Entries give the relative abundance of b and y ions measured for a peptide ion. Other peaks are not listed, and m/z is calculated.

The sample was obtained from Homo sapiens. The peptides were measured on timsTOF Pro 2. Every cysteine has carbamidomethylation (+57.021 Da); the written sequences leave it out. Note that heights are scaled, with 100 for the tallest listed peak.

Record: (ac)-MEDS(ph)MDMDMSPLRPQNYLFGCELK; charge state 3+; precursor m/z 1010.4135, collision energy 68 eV
(174.058,12) "b1"
(260.197,30) "y2"
(275.139,10) "y4++"
(303.101,41) "b2"
(389.239,11) "y3"
(418.128,17) "b3"
(433.726,17) "y7++"
(549.270,41) "y4"
(572.279,13) "y9++"
(585.126,7) "b4"
(606.292,57) "y5"
(684.834,51) "y11++"
(716.167,12) "b5"
(753.360,33) "y6"
(762.885,42) "y12++"
(819.427,6) "y13++"
(831.194,28) "b6"
(866.444,10) "y7"
(867.953,100) "y14++"
(911.469,44) "y15++"
(962.234,9) "b7"
(976.990,58) "y16++"
(1000.867,6) "b16++"
(1029.507,11) "y8"
(1034.503,41) "y17++"
(1077.261,8) "b8"
(1082.398,11) "b17++"
(1100.023,28) "y18++"
(1143.550,6) "y9"
(1157.537,41) "y19++"
(1208.302,7) "b9"
(1223.057,24) "y20++"
(1271.609,11) "y10"
(1295.334,5) "b10"
(1306.556,12) "y21++"
(1364.070,10) "y22++"
(1368.662,32) "y11"
(1661.572,13) "b13"
(1734.900,8) "y14"
(1886.683,4) "b15"

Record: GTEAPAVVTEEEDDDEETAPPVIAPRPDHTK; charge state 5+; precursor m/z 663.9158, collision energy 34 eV
(147.113,42) "y1"
(159.076,100) "b2"
(248.160,45) "y2"
(385.219,10) "y3"
(850.453,29) "y7"
(921.490,14) "y8"
(1034.574,42) "y9"
(1133.643,11) "y10"
(1230.695,14) "y11"

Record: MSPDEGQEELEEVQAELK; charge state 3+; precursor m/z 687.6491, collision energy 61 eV
(219.080,30) "b2"
(260.197,33) "y2"
(389.239,48) "y3"
(431.159,22) "b4"
(460.277,93) "y4"
(560.202,23) "b5"
(588.335,59) "y5"
(617.224,21) "b6"
(687.404,100) "y6"
(745.282,33) "b7"
(816.446,40) "y7"
(874.325,11) "b8"
(945.489,54) "y8"
(1003.367,20) "b9"
(1058.573,21) "y9"
(1116.451,12) "b10"
(1187.615,28) "y10"
(1245.494,27) "b11"
(1316.658,12) "y11"
(1374.537,3) "b12"
(1444.717,19) "y12"
(1501.738,7) "y13"
(1630.781,7) "y14"